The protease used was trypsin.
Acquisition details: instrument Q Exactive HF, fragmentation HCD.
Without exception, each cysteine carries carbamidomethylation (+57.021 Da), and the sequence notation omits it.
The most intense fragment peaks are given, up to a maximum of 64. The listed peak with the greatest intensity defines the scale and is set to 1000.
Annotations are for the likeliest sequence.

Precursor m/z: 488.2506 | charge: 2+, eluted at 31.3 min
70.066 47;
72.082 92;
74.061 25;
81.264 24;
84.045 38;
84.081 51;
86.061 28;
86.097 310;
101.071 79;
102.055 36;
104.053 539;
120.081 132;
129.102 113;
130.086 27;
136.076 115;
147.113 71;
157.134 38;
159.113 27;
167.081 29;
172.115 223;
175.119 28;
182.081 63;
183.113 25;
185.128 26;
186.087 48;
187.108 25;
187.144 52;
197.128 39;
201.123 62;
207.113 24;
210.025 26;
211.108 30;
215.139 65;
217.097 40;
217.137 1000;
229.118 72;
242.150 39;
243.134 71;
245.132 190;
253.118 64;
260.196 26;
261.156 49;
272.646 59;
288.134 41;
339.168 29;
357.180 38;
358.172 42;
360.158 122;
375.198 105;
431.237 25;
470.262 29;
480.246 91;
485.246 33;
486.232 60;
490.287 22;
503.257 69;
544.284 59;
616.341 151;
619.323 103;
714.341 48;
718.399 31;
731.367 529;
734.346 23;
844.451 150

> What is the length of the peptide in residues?
8 residues in total.

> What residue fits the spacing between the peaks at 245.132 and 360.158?
The residue mass of aspartate (D) is 115.027, which matches the gap of 115.026.

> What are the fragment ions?
y1 +K 147.113
y2 +N 261.156
y3 +N 375.198
y4 +Q 503.257
y5 +L 616.341
y6 +D 731.367
y7 +L 844.451
b2 +ML 245.132
b3 +D 360.158
y1-H2O 129.102
y1-NH3 130.086
y3-NH3 358.172
y4-H2O 485.246
y4-NH3 486.232
y6-NH3 714.341
y6-H2O²⁺ 357.180
a2 217.137
internal-LD-CO 201.123
internal-LD 229.118
internal-LQ 242.150
internal-LDLQ 470.262
immonium Q-NH3 84.045
immonium K-NH3 84.081
immonium L/I 86.097
immonium Q 101.071
immonium M 104.053

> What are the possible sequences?
  MLDLQNNK [confident, 99%]

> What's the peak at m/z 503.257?
Identity of m/z 503.257: y4 - the last 4 residues (QNNK), charge 1+.

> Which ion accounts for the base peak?
The signal at m/z 217.137 is annotated a2: the first 2 residues (ML), charge 1+, minus CO.